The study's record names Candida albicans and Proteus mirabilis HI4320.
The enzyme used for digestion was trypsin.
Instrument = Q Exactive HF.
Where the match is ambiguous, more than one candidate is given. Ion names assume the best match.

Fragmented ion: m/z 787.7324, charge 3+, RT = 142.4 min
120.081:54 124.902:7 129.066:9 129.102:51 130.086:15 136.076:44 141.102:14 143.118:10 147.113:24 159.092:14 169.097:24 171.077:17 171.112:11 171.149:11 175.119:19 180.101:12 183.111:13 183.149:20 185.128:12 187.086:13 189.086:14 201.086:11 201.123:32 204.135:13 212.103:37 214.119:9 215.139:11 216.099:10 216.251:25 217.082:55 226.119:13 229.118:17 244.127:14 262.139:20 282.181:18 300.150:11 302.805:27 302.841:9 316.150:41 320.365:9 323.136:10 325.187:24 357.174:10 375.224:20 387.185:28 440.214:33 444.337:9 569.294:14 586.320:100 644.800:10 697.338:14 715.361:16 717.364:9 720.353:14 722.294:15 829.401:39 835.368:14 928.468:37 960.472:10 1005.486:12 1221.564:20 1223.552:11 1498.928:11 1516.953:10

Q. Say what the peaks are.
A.
120.081 → imm F
129.102 → y1-H2O
130.086 → y1-NH3
143.118 → int VA-CO
147.113 → y1
171.112 → int VA
185.128 → int AL
189.086 → a2
201.123 → int LD-CO
212.103 → int PN
214.119 → int VN
217.082 → b2
229.118 → int LD
244.127 → y2-H2O
262.139 → y2
316.150 → b3
325.187 → int PNL
375.224 → y3
387.185 → b4
440.214 → int VNEP
569.294 → y5-NH3
586.320 → y5
715.361 → y6
717.364 → b13++
829.401 → y7
928.468 → y8
1221.564 → b11

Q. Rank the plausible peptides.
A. TDVALDKTFDDLVVNEPNLDK, probability 0.99

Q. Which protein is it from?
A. DNA polymerase I (polA, B4EZ66, Proteus mirabilis), residues 254 to 274.

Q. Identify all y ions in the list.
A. y1, y2, y3, y5, y6, y7 and y8.